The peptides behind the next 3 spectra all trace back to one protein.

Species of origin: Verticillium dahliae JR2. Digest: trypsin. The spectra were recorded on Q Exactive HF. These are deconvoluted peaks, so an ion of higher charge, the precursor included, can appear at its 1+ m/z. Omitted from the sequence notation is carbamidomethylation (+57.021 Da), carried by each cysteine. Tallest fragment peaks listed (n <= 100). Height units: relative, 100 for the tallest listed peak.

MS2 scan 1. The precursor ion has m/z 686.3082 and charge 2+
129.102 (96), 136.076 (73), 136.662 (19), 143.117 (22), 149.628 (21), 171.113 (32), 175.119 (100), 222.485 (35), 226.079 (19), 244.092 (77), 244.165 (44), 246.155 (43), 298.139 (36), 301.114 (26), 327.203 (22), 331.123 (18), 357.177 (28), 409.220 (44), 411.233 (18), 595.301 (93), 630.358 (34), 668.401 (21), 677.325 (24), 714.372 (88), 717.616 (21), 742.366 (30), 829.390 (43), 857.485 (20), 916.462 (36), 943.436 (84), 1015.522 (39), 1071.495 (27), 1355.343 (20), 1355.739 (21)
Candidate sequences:
  EGNQNSFWYAR: 0.98
Peak identities: [(136.076, "immonium Y"), (175.119, "y1"), (246.155, "y2"), (301.114, "b3"), (409.220, "y3"), (595.301, "y4"), (742.366, "y5"), (829.390, "y6"), (943.436, "y7"), (1071.495, "y8")]

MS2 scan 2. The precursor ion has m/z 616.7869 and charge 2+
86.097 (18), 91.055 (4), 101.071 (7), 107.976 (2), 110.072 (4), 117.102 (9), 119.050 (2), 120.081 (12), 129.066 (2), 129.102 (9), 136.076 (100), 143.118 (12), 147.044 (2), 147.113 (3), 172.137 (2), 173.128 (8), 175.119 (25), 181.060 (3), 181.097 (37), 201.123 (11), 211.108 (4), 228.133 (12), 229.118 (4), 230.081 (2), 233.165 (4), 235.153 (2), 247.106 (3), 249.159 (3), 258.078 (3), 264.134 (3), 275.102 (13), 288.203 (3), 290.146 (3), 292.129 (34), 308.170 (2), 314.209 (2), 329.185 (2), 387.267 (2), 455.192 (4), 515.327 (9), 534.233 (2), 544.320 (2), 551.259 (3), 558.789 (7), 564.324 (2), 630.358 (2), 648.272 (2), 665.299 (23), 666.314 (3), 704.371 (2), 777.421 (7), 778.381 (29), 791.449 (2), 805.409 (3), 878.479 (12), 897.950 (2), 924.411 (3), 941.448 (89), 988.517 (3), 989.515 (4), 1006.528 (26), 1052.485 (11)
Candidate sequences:
  YQYLNNFDR: 0.99
Peak identities: [(86.097, "immonium L/I"), (101.071, "immonium Q"), (120.081, "immonium F"), (136.076, "immonium Y"), (175.119, "y1"), (228.133, "internal LN"), (264.134, "a2"), (275.102, "b2-17"), (290.146, "y2"), (292.129, "b2"), (455.192, "b3"), (534.233, "y4-17"), (551.259, "y4"), (648.272, "y5-17"), (665.299, "y5"), (778.381, "y6"), (941.448, "y7"), (1052.485, "y8-17")]

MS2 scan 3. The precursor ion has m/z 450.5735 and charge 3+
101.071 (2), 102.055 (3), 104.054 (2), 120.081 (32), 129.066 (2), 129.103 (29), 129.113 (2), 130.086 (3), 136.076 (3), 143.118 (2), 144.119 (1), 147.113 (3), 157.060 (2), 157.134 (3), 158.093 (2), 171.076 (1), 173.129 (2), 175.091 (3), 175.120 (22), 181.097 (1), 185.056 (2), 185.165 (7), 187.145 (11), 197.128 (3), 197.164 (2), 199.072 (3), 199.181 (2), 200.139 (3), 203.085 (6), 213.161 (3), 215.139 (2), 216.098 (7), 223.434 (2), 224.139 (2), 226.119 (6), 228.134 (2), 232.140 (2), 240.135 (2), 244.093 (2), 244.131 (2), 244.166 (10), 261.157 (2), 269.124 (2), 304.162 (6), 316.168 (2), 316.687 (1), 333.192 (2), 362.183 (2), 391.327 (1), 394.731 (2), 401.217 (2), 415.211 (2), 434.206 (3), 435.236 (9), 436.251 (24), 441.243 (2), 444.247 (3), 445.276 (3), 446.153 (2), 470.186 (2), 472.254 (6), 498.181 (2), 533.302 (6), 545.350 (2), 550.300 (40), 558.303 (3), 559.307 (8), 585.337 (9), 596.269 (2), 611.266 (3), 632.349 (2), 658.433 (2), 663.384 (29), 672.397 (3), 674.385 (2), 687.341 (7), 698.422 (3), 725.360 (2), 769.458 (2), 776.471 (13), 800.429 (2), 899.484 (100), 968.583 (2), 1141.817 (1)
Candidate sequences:
  NESDKIIVFER: 0.99
Peak identities: [(102.055, "immonium E"), (120.081, "immonium F"), (129.113, "immonium R"), (158.093, "y1-17"), (175.120, "y1"), (185.165, "internal IV-28"), (213.161, "internal IV"), (216.098, "a2"), (226.119, "y3^2"), (244.093, "b2"), (244.131, "internal DK"), (304.162, "y2"), (434.206, "y3-17"), (441.243, "b8-18^2"), (444.247, "internal SDKI"), (446.153, "b4"), (550.300, "y4"), (663.384, "y5"), (776.471, "y6"), (899.484, "b8")]

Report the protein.
1,4-alpha-glucan-branching enzyme (BJF96_g6249, A0A2J8DY59).

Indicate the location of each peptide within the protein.
EGNQNSFWYAR (557-567), YQYLNNFDR (580-588), NESDKIIVFER (611-621).

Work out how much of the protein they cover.
Coverage by residue: 31 of 708 (4%).